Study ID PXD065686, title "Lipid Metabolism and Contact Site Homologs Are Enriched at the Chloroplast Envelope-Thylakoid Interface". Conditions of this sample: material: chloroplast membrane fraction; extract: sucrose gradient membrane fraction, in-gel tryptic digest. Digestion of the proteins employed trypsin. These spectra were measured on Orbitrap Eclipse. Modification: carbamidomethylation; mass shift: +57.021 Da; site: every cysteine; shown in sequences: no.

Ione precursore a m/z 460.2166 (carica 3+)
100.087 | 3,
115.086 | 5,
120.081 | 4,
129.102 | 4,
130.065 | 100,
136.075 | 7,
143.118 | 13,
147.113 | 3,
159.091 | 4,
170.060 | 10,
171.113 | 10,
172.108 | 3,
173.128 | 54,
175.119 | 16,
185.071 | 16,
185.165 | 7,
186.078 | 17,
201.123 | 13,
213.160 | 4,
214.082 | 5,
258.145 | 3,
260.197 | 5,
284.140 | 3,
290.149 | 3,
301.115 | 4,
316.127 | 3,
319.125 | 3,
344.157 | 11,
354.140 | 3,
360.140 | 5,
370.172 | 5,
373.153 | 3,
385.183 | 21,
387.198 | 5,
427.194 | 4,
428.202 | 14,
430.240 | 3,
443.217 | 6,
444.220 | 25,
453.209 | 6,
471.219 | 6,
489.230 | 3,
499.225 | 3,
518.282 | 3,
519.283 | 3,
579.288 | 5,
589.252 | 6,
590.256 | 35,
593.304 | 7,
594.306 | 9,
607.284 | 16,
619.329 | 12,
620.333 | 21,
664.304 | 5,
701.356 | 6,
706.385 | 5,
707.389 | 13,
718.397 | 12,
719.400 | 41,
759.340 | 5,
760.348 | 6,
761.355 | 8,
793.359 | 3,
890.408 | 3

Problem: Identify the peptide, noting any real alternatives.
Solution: VASSGSPWYGPDR (almost certain)

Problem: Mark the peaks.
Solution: 136.08 imm Y; 143.12 a2; 159.09 imm W; 171.11 b2; 175.12 y1; 258.15 b3; 290.15 y2; 319.13 SSGS internal; 370.17 y3-NH3; 387.20 y3; 427.19 y4-NH3; 444.22 y4; 471.22 b6-H2O; 489.23 b6; 590.26 y5-NH3; 607.28 y5; 793.36 y6; 890.41 y7

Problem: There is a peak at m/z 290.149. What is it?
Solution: m/z 290.149 corresponds to y2, i.e. the last 2 residues (DR), charge 1+.

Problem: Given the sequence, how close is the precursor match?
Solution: The error is -2.4 ppm, given a calculated m/z of 460.2177.